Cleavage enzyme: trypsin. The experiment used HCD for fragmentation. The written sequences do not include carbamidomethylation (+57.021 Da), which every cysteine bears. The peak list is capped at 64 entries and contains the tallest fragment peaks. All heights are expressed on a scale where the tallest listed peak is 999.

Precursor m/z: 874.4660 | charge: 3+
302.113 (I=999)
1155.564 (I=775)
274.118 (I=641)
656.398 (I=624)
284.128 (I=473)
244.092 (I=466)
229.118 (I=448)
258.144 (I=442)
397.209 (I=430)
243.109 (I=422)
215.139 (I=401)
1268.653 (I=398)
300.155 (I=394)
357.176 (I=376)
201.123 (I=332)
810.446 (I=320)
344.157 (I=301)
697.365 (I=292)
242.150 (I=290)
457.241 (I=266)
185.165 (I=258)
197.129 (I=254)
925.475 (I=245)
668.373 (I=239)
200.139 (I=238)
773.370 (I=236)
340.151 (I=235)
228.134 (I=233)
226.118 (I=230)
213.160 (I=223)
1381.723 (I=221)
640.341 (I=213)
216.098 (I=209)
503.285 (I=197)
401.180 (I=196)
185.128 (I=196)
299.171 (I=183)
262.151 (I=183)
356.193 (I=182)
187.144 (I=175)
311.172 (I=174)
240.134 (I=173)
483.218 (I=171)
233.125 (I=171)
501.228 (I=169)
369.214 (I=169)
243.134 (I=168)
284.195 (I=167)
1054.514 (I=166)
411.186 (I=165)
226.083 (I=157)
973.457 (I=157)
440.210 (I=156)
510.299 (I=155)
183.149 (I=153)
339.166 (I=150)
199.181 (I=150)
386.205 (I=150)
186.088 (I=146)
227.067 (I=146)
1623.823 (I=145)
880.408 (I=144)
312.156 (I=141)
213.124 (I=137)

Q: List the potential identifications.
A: SGLQDLAVLTGGQLITEDLGHNLEK
Reliability: 99%

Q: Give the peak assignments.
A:
503.29 → y4
640.34 → y5
697.37 → y6
810.45 → y7
925.48 → y8
1054.51 → y9
1155.56 → y10
1268.65 → y11
1381.72 → y12
1623.82 → y15
258.14 → b3
386.21 → b4
501.23 → b5
312.16 → y5-17^2
397.21 → y7-17^2
240.13 → b3-18
483.22 → b5-18
216.10 → int TGG
243.11 → int GGQ
284.20 → int LAV
299.17 → int GLQ
300.16 → int DLA
344.16 → int TGGQ
356.19 → int GGQL
357.18 → int LQD

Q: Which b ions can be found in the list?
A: b3, b4 and b5.

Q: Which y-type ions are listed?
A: y4, y5, y6, y7, y8, y9, y10, y11, y12 and y15.

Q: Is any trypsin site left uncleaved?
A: No missed cleavages.

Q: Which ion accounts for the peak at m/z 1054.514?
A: Identity of m/z 1054.514: y9 - the last 9 residues (EDLGHNLEK), charge 1+.